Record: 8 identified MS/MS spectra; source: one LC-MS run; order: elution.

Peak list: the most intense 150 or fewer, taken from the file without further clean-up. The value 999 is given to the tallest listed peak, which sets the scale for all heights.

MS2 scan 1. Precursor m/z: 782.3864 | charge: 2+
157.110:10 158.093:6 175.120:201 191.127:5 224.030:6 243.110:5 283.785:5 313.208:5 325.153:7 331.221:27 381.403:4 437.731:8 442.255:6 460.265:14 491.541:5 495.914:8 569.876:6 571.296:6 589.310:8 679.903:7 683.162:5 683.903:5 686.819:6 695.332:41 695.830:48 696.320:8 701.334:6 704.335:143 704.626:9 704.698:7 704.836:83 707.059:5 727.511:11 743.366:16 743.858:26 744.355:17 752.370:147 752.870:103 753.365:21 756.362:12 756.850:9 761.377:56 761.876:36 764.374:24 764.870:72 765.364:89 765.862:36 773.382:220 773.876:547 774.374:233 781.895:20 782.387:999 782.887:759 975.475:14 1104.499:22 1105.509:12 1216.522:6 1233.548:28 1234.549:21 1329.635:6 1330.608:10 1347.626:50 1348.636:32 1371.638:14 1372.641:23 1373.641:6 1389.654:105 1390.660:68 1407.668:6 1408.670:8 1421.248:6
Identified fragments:
y1 +R	175.120
y2 +R	331.221
y3 +E	460.265
y4 +E	589.310
y6^2 +RE	437.731
b2 +QN	243.110
b8	975.475
b9 +E	1104.499
b10 +E	1233.548
b11 +R	1389.654
b11^2	695.332
y1-H2O	157.110
y1-NH3	158.093
y2-H2O	313.208
y3-H2O	442.255
y4-H2O	571.296
y5-NH3	701.334
b3-NH3	325.153
b10-NH3	1216.522
b11-H2O	1371.638
b11-NH3	1372.641
b11-NH3^2	686.819
prec-H2O^2	773.382
prec-NH3^2	773.876
prec^2	782.387
b11^2 13C	695.830
prec-NH3^2 13C	774.374
prec^2 13C	782.887
b9 13C	1105.509
b10 13C	1234.549
b11-NH3 13C	1373.641
b11 13C	1390.660
ID: QNVAYNREEERR
Estimated probability: 0.90
Molecular formula: C63H102N24O23 | Taxon: Homo sapiens | Precursor neutral mass: 1562.758 Da

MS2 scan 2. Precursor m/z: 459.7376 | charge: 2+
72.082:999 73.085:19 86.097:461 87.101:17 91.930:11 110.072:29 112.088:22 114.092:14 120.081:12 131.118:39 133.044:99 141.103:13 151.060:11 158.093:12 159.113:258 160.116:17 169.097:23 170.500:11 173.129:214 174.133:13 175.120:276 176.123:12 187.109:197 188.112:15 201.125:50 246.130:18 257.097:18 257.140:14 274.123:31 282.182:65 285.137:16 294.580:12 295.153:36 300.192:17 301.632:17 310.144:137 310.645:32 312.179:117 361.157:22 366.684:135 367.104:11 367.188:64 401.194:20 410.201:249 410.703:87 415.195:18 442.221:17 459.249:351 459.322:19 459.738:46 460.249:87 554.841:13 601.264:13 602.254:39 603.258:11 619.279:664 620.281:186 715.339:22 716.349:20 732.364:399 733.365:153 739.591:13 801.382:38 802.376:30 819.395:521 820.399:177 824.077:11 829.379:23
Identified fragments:
y1 +R	175.120
y2 +H	312.179
y4 +C(cam)F	619.279
y4^2	310.144
y5 +L	732.364
y5^2	366.684
y6 +S	819.395
y6^2	410.201
b2 +VS	187.109
b3 +L	300.192
y1-NH3	158.093
y2-NH3	295.153
y3-NH3	442.221
y4-H2O	601.264
y4-NH3	602.254
y4-NH3^2	301.632
y5-NH3	715.339
y6-H2O	801.382
y6-H2O^2	401.194
b2-H2O	169.097
b3-H2O	282.182
a2	159.113
prec^2	459.738
internal-SL-CO	173.129
internal-SL	201.125
internal-LC(cam)-CO	246.130
internal-FH-CO	257.140
internal-LC(cam)	274.123
internal-FH	285.137
internal-SLC(cam)	361.157
Imm-V	72.082
Imm-L/I	86.097
Imm-H	110.072
Imm-R-NH3	112.088
Imm-F	120.081
Imm-C(cam)	133.044
Imm-V 13C	73.085
Imm-L/I 13C	87.101
a2 13C	160.116
internal-SL-CO 13C	174.133
y1 13C	176.123
b2 13C	188.112
y4^2 13C	310.645
y5^2 13C	367.188
y6^2 13C	410.703
y4-NH3 13C	603.258
y4 13C	620.281
y5-NH3 13C	716.349
y5 13C	733.365
y6 13C	820.399
ID: VSLC(cam)FHR
Estimated probability: 0.90
Molecular formula: C40H63N13O10S | Taxon: Homo sapiens | Precursor neutral mass: 917.461 Da

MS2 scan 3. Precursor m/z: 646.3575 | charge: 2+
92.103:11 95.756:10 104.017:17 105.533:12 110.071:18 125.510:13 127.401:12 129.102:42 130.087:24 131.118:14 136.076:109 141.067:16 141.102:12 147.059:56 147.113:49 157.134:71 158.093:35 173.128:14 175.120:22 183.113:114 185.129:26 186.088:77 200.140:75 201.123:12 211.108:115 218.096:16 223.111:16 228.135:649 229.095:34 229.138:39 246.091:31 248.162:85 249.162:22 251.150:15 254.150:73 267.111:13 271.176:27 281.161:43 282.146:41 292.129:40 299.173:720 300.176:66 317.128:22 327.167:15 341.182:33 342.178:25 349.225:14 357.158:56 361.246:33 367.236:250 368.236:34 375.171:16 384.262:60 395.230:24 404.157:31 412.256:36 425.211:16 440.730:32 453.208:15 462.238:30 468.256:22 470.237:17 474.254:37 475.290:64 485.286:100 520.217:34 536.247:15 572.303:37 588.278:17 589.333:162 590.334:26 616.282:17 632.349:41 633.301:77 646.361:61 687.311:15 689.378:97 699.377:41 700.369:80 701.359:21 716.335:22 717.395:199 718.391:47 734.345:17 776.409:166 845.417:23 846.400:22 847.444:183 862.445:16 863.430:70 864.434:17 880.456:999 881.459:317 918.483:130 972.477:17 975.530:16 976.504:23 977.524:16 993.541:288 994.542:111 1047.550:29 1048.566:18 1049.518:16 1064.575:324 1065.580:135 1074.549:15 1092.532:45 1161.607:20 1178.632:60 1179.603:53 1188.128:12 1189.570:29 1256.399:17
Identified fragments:
y1 +K	147.113
y2 +T	248.162
y3 +L	361.246
y4 +N	475.290
y5 +N	589.333
y6 +Q	717.395
y7 +Y	880.456
y7^2	440.730
y8 +I	993.541
y9 +A	1064.575
y10 +N	1178.632
b2 +LN	228.135
b3 +A	299.173
b4 +I	412.256
y1-H2O	129.102
y1-NH3	130.087
y5-NH3	572.303
y6-H2O	699.377
y6-NH3	700.369
y7-H2O	862.445
y7-NH3	863.430
y8-H2O	975.530
y8-NH3	976.504
y9-NH3	1047.550
y10-NH3	1161.607
b2-NH3	211.108
b3-H2O	281.161
b3-NH3	282.146
b4-NH3	395.230
a2	200.140
a3	271.176
a4	384.262
prec^2	646.361
internal-AI-CO	157.134
internal-NA-CO	158.093
internal-AI	185.129
internal-NA	186.088
internal-NN	229.095
internal-YQ	292.129
internal-NNL	342.178
internal-NAIY	462.238
internal-QNNL	470.237
internal-YQNN	520.217
Imm-Y	136.076
b2 13C	229.138
b3 13C	300.176
y5 13C	590.334
y7-NH3 13C	864.434
y7 13C	881.459
y8 13C	994.542
y9 13C	1065.580
ID: LNAIYQNNLTK
Estimated probability: 0.99
Molecular formula: C57H94N16O18 | Taxon: Homo sapiens | Precursor neutral mass: 1290.700 Da

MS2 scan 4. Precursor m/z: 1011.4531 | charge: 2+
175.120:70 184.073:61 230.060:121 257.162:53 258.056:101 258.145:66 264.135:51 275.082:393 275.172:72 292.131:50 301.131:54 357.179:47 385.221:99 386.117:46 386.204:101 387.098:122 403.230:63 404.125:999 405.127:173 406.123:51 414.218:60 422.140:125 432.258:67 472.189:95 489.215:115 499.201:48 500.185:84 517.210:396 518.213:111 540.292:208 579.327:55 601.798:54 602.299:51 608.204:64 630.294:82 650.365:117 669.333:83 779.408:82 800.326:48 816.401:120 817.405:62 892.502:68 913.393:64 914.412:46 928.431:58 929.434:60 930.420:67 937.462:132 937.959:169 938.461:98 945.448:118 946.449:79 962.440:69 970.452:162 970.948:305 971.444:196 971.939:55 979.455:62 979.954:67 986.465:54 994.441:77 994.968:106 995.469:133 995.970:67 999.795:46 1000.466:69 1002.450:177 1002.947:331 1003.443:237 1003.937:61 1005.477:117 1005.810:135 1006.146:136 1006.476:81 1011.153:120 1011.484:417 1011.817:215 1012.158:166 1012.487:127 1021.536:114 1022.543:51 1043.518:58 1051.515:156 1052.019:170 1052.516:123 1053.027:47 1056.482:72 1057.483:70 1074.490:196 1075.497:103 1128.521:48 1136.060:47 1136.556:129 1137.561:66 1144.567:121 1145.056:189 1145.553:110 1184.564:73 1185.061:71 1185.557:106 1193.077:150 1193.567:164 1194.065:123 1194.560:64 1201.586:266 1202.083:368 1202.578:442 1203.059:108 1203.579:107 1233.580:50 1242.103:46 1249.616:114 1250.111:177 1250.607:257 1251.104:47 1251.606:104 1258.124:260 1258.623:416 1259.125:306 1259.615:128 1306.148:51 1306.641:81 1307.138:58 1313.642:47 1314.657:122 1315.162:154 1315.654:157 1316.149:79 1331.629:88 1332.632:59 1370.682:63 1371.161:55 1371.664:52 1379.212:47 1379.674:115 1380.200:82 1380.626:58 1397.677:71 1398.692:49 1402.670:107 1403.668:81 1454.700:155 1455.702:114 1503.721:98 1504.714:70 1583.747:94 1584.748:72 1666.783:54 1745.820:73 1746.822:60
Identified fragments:
y1 +R	175.120
y3 +KE	432.258
y4 +F	579.327
y5 +A	650.365
y6 +E	779.408
y7 +L	892.502
y8 +E	1021.536
y9 +D	1136.556
y11 +FN	1397.677
y12 +G	1454.700
y13 +E	1583.747
b2 +QY	292.131
y10-NH3	1233.580
y11-H2O	1379.674
y14-CH4SO	1666.783
b3-NH3	422.140
b5-NH3	608.204
a2	264.135
prec-CH4SO^2	979.455
prec-H2O^2	1002.450
prec-NH3^2	1002.947
prec-CH4SO^2 13C	979.954
prec-NH3^2 13C	1003.443
prec-NH3^2 13C2	1003.937
y8 13C	1022.543
y9 13C	1137.561
y11 13C	1398.692
y12 13C	1455.702
y13 13C	1584.748
ID: QYM(ox)EGFNDELEAFKER
Estimated probability: 0.99
Molecular formula: C88H128N22O31S | Taxon: Homo sapiens | Precursor neutral mass: 2020.892 Da

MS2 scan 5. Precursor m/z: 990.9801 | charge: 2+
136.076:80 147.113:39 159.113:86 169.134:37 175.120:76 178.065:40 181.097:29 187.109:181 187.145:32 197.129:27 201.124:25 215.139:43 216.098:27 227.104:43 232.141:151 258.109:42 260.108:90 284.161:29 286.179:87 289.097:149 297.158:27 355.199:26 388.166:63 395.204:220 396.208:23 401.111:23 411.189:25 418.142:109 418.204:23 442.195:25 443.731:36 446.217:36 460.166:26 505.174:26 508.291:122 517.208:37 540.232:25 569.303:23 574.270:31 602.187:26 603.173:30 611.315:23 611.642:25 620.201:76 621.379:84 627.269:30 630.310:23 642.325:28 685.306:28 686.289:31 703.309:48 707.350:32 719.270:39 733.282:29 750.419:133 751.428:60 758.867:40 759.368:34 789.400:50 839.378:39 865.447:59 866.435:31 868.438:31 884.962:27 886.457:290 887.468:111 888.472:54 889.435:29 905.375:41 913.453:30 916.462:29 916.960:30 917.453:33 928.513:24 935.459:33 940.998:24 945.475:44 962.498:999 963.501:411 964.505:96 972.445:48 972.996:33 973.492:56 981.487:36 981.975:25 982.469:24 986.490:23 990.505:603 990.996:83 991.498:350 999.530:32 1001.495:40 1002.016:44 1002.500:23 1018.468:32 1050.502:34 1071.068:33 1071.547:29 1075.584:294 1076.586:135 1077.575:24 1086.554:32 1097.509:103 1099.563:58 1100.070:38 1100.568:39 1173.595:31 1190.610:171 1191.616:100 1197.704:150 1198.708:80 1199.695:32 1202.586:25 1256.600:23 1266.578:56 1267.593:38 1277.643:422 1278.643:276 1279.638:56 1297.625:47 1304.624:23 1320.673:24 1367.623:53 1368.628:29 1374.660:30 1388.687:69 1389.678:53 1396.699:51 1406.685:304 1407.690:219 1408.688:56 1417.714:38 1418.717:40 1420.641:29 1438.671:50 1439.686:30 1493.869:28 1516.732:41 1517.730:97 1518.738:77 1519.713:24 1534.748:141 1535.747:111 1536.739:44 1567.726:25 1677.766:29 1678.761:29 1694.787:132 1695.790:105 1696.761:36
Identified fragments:
y1 +R	175.120
y2 +G	232.141
y3 +Y	395.204
y4 +L	508.291
y5 +L	621.379
y6 +E	750.419
y7 +D	865.447
y8 +P	962.498
y9 +L	1075.584
y10 +D	1190.610
y11 +S	1277.643
y12 +E	1406.685
y13 +Q	1534.748
y14 +C(cam)	1694.787
b2 +SV	187.109
b3 +V	286.179
b5 +C(cam)Q	574.270
b6 +E	703.309
b8 +SD	905.375
b9 +L	1018.468
y8-NH3	945.475
y10-NH3	1173.595
y12-H2O	1388.687
y13-H2O	1516.732
y13-NH3	1517.730
y13-H2O^2	758.867
y14-NH3	1677.766
y14-NH3^2	839.378
b6-H2O	685.306
b6-NH3	686.289
b10-H2O	1097.509
b14-H2O	1567.726
a2	159.113
prec-H2O^2	981.487
prec-NH3^2	981.975
internal-QE	258.109
internal-VC(cam)	260.108
internal-C(cam)Q	289.097
internal-VC(cam)Q	388.166
internal-C(cam)QE	418.142
internal-C(cam)QES	505.174
internal-VC(cam)QE	517.208
Imm-Y	136.076
y3 13C	396.208
y6 13C	751.428
y13-H2O^2 13C	759.368
y8 13C	963.501
y8 13C2	964.505
prec-NH3^2 13C	982.469
y9 13C	1076.586
y10 13C	1191.616
y11 13C	1278.643
y11 13C2	1279.638
y12 13C	1407.690
y12 13C2	1408.688
y13-NH3 13C	1518.738
y13 13C	1535.747
y13 13C2	1536.739
y14-NH3 13C	1678.761
y14 13C	1695.790
ID: SVVC(cam)QESDLPDELLYGR selected as M+1
Estimated probability: 0.90
Molecular formula: C84H134N22O31S | Precursor neutral mass: 1979.946 Da (M+1 peak)

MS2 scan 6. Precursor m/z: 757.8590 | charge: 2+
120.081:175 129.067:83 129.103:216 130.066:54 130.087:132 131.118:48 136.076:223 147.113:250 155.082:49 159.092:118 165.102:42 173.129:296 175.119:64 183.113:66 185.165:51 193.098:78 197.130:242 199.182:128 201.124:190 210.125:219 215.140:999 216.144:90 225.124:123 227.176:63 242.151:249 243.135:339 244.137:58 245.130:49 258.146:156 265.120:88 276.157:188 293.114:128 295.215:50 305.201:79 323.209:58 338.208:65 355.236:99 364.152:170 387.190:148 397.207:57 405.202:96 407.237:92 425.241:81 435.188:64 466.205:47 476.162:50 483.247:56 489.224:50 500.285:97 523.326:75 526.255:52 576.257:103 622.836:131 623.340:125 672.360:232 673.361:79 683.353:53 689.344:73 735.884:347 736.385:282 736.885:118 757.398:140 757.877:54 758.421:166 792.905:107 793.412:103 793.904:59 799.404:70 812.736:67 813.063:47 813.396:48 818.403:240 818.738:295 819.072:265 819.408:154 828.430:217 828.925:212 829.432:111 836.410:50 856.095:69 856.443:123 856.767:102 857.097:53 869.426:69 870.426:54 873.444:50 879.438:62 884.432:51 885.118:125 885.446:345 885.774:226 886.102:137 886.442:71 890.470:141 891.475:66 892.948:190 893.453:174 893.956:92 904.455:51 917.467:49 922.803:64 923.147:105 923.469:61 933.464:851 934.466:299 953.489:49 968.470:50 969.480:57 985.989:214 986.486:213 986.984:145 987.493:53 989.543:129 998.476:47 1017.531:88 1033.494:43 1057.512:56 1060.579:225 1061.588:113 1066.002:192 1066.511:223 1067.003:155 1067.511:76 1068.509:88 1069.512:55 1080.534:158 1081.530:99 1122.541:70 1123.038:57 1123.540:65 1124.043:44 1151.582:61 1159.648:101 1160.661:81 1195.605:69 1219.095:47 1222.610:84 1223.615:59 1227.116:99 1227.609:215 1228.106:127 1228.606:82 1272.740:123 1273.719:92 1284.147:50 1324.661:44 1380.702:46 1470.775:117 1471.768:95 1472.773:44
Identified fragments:
y1 +R	175.119
y4 +PC(cam)G	489.224
y5 +S	576.257
y6 +L	689.344
y7 +F	836.410
y8 +P	933.464
y9 +F	1080.534
y10 +A	1151.582
y11 +A	1222.610
b2 +YE	293.114
b3 +A	364.152
b4 +A	435.188
y7-H2O	818.403
a2	265.120
Imm-F	120.081
Imm-Y	136.076
y7-H2O 13C	819.408
y8 13C	934.466
y9 13C	1081.530
y11 13C	1223.615
ID: YEAAFPFLSPC(cam)GR
Estimated probability: 0.99
Molecular formula: C70H99N17O19S | Taxon: Homo sapiens | Precursor neutral mass: 1513.703 Da

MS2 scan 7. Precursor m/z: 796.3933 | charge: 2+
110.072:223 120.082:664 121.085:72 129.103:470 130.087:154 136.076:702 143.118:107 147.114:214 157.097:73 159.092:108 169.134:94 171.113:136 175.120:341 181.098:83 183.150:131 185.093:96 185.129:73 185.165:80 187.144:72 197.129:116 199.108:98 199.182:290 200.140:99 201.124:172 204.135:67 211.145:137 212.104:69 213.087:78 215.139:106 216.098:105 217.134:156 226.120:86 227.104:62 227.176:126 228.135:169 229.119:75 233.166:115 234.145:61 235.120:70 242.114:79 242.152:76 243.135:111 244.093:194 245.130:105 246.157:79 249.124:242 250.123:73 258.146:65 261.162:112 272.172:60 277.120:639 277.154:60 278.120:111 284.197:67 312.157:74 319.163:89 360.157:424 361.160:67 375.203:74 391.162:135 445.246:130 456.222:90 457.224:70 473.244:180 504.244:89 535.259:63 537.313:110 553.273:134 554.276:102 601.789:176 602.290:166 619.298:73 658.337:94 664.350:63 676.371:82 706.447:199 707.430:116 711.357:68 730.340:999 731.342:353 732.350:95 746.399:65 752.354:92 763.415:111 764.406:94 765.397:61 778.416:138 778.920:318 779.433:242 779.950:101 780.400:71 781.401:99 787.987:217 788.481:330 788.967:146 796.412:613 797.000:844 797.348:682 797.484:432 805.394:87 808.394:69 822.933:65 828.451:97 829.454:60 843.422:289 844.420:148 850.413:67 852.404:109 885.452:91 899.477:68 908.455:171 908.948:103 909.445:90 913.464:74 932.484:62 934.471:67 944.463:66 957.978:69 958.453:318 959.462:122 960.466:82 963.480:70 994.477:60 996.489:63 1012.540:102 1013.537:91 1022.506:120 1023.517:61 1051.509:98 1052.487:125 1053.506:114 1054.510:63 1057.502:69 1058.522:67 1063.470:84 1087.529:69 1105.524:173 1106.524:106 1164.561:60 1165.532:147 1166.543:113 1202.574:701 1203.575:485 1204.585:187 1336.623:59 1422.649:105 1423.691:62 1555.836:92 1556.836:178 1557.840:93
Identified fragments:
y1 +R	175.120
y2 +A	246.157
y3 +E	375.203
y4 +E	504.244
y6 +PE	730.340
y7 +I	843.422
y8 +D	958.453
y9 +F	1105.524
y10 +P	1202.574
y10^2	601.789
y11^2 +L	658.337
b2 +FE	277.120
a2	249.124
internal-PFD	360.157
internal-LPFD	473.244
Imm-F	120.082
Imm-F 13C	121.085
b2 13C	278.120
internal-PFD 13C	361.160
y10^2 13C	602.290
y6 13C	731.342
y6 13C2	732.350
y7 13C	844.420
y8 13C	959.462
y8 13C2	960.466
y9 13C	1106.524
y10 13C	1203.575
y10 13C2	1204.585
ID: FELPFDIPEEEAR
Estimated probability: 0.99
Molecular formula: C73H106N16O24 | Taxon: Homo sapiens | Precursor neutral mass: 1590.772 Da

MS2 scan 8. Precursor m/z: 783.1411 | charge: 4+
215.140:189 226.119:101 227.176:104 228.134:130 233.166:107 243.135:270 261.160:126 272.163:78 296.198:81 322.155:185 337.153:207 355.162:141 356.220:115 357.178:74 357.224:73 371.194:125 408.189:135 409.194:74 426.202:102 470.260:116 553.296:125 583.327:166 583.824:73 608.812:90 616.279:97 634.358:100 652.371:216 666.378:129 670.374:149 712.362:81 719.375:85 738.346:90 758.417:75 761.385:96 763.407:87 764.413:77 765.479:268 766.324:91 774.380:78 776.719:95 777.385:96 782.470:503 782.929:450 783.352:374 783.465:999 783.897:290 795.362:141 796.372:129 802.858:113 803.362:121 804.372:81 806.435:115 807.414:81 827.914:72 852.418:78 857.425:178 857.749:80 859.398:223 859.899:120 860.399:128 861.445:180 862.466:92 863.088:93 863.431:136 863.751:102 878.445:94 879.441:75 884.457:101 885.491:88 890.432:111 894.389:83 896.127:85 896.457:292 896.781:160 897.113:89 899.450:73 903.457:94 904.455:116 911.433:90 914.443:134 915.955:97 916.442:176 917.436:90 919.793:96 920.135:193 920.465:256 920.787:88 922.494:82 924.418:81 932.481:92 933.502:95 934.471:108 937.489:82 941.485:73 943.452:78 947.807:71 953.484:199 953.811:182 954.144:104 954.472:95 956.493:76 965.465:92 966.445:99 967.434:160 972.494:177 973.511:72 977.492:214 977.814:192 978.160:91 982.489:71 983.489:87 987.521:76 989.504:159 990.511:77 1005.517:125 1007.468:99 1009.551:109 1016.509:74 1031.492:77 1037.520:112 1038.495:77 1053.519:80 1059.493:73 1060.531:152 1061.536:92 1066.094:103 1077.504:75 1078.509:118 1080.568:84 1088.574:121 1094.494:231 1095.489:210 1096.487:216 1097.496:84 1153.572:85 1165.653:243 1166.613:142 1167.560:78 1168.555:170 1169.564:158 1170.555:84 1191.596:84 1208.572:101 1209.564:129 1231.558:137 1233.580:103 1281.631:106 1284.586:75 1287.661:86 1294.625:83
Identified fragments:
y2 +M(ox)R	322.155
y6	766.324
y7 +Q	894.389
y8 +I	1007.468
y9 +S	1094.494
y10 +H	1231.558
y10^2	616.279
y12^2 +MI	738.346
y13^2 +E	802.858
y14^2 +L	859.398
y15^2 +L	915.955
y16^2 +I	972.494
y19^3 +EKE	777.385
y21^3 +EQ	863.088
y22^3 +V	896.127
y23^3 +A	919.793
y24^3 +T	953.484
b14^2	763.407
y10-CH4SO	1167.560
b4-H2O	355.162
b5-H2O	426.202
b9-H2O	911.433
b11-H2O	1168.555
b12-H2O	1281.631
b16-H2O^2	884.457
b17-NH3^2	941.485
b19-NH3^2	1053.519
internal-TAV	272.163
internal-EIL	356.220
internal-VEQ	357.178
y13^2 13C	803.362
y14^2 13C	859.899
y14^2 13C2	860.399
y23^3 13C	920.135
y23^3 13C2	920.465
y24^3 13C	953.811
y24^3 13C2	954.144
y24^3 13C3	954.472
y9 13C	1095.489
y9 13C2	1096.487
y9 13C3	1097.496
b11-H2O 13C	1169.564
ID: EAATAVEQEKEILLEMIHSIQNSQDM(ox)R
Estimated probability: 0.99
Molecular formula: C130H217N37O48S2 | Taxon: Homo sapiens | Precursor neutral mass: 3128.535 Da

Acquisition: Biological source: Homo sapiens. The study asks how tyrosine phosphorylation of RIPK1 regulates TNF-induced cell death and inflammation. For the proteomics part, Flag-tagged human RIPK1 was overexpressed in HEK293T cells and immunoprecipitated to identify associated proteins, including candidate kinases, by LC-MS/MS of excised gel bands. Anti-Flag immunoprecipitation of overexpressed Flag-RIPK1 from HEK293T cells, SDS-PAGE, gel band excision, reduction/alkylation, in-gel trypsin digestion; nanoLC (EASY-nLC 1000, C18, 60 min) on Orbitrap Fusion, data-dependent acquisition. Conditions of this sample: strain: HEK293T; material: cells; genotype: overexpression of Flag-tagged human RIPK1; treatment: anti-Flag pull-down of Flag-RIPK1; extract: anti-Flag immunoprecipitate, in-gel tryptic digest. Digestion protease: trypsin. Mass spectrometer Orbitrap Fusion, fragmentation HCD.